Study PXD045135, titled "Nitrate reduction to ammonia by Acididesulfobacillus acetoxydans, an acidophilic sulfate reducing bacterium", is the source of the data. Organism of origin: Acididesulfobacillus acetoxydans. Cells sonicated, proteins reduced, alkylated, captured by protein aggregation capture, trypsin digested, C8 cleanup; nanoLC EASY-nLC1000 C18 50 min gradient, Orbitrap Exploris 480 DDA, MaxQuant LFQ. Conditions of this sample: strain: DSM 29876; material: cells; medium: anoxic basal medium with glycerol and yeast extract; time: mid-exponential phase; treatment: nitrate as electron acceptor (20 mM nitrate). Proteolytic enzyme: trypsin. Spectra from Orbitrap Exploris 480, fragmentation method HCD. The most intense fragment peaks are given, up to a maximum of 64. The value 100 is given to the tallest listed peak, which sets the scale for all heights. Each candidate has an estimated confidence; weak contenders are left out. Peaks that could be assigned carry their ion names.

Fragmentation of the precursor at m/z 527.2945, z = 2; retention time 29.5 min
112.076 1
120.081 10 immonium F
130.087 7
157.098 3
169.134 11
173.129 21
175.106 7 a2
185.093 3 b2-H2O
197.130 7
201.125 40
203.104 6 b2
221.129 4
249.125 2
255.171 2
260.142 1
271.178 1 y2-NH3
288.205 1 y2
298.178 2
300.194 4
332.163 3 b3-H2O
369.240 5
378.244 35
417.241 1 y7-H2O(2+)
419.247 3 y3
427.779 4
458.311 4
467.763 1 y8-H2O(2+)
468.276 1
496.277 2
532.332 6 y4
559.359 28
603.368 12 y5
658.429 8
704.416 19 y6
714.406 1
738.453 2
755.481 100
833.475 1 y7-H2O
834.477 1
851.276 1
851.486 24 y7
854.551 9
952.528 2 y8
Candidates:
  TTFTALMLR (very strong)
Molecular formula: C47H80N12O13S | Calculated mass: 1052.5689 Da | Share of listed intensity explained: 25% | Residues whose order the peaks leave open: L8-R9
Further peaks fit a co-eluting peptide: SLVPVTGLLR, 2+, precursor 527.84. Ions: b2 at 201.125, b3 at 300.194, y4 at 458.311, y5 at 559.359, y6 at 658.429, y7 at 755.481, y8 at 854.551